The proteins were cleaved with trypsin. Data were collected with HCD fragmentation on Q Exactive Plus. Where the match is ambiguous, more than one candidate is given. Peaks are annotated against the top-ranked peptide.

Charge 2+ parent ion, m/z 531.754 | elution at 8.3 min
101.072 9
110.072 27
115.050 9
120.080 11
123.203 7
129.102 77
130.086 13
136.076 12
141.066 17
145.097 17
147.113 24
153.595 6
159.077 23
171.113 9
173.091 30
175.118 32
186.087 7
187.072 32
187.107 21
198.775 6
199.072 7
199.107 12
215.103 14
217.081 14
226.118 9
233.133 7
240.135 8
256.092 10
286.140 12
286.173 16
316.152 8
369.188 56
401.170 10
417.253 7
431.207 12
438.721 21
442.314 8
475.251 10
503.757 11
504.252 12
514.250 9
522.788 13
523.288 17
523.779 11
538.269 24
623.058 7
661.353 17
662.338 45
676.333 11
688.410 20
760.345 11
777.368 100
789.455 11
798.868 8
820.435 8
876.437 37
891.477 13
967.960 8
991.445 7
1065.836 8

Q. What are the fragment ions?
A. {"159.077": "a2", "175.118": "y1", "187.072": "b2", "286.140": "b3", "401.170": "b4", "417.253": "y2", "438.721": "y6^2", "662.338": "y4", "760.345": "y5-17", "777.368": "y5", "876.437": "y6", "991.445": "y7"}

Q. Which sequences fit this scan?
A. ADVDMNK[GG]R
Certainty: 0.99
Close rivals: none found